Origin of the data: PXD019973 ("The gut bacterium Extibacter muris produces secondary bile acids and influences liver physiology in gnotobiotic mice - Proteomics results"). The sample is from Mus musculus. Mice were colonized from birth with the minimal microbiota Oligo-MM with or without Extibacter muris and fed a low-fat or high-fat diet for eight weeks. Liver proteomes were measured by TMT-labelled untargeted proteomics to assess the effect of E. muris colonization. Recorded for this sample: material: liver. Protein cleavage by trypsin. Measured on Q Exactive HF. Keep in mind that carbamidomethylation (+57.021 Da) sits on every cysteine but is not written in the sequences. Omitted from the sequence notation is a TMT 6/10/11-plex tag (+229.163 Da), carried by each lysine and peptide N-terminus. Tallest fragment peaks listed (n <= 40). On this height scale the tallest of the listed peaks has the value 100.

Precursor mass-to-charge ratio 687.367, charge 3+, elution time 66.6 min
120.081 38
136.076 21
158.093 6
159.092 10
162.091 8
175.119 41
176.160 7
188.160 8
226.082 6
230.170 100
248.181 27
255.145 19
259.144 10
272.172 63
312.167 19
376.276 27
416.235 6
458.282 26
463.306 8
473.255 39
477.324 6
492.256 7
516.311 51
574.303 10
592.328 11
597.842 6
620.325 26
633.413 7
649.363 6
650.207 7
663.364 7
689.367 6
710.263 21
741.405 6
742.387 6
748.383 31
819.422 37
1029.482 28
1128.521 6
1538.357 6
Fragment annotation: immonium Y = 136.076, y(1)-NH3 = 158.093, y(1) = 175.119, tag ion = 230.170, y(2)-NH3 = 255.145, y(2) = 272.172, y(3)-NH3 = 312.167, b(2) = 458.282, y(4) = 492.256, b(5)++ = 516.311, b(6)++ = 597.842, b(7)++ = 663.364, int. DKTD = 689.367, b(9)++ = 741.405, y(9) = 1029.482
Leading candidate: IDKTDYMVGSYGPR (99%)
Explained intensity: 52% | Backbone bonds with an ion: 8 of 13 | From protein: Rho GDP-dissociation inhibitor 1 (Arhgdia, Q99PT1) | Species: Mus musculus | Measured neutral mass: 2059.079 Da